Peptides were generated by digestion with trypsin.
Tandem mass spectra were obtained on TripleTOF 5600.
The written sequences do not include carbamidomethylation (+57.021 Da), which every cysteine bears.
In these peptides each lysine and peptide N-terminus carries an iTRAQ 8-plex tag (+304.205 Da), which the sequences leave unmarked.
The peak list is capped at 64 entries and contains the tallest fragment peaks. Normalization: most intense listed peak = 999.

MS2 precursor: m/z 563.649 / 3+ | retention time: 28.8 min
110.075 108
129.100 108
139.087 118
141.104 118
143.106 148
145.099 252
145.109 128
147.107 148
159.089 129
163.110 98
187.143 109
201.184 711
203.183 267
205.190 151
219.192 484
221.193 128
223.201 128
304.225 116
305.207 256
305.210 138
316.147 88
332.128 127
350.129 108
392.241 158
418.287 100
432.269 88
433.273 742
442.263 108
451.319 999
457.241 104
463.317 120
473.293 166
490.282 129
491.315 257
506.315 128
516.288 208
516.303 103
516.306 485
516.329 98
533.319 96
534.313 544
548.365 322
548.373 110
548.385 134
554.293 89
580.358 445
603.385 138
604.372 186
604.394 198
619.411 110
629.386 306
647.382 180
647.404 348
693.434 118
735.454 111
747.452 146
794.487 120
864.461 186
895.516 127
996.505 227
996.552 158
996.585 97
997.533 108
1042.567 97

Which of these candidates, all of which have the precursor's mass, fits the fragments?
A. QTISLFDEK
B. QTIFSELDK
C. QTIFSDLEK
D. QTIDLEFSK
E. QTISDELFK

It is C, QTIFSDLEK. Matched b and y ions by option: 6 for A, 7 for B, 10 for C, 5 for D and 5 for E.

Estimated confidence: 99%
Identified fragments:
y1: 451.32
y2: 580.36
y3: 693.43
y5: 895.52
y6: 1042.57
b1: 433.27
b2: 534.31
b3: 647.40
b4: 794.49
b6: 996.55
b2-H2O: 516.31
b3-H2O: 629.39
b5-NH3: 864.46
a2: 506.32
a3: 619.41
int. SDL: 316.15
cleaved tag: 305.21